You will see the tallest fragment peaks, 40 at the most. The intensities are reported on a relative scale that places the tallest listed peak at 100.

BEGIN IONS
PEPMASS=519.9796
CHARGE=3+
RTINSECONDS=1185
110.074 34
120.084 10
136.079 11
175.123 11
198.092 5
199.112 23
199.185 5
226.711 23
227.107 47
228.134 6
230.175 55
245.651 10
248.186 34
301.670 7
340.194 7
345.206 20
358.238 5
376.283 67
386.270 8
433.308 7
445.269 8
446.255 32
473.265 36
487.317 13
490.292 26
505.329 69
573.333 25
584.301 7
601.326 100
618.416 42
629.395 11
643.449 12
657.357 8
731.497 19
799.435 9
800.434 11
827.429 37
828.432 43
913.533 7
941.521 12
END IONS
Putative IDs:
* (+229.16)-DQQPELLEK(+229.16) (confidence 99%)
Formula: C63[13C]8H118N14[15N]2O22
Calculated monoisotopic mass: 1556.8816 Da
Precursor mass error: +22.7 ppm
Bond coverage: 7 of 8
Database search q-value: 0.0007
Peaks accounted for: 601.326 [b3]; 505.329 [y2]; 376.283 [y1]; 230.175 [tag ion]; 227.107 [PE internal]; 618.416 [y3]; 827.429 [b5]; 473.265 [b2]; 573.333 [a3]; 199.112 [PE-CO internal]; 345.206 [b1]; 731.497 [y4]; 487.317 [y2-H2O]; 799.435 [a5]; 445.269 [a2]; 584.301 [b3-NH3]; 340.194 [PEL internal]

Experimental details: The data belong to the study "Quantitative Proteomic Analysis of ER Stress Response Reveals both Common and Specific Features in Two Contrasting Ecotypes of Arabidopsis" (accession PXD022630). Taxon: Arabidopsis thaliana. Whole 9-day-old seedlings treated 12 h with 5 µg/mL tunicamycin or untreated; urea lysis, TCA precipitation, trypsin digestion, TMT labelling, high-pH reverse-phase fractionation, nanoLC-MS/MS on Q Exactive Plus. Sample details: material: whole seedlings. enzyme=trypsin. Fragmented by HCD.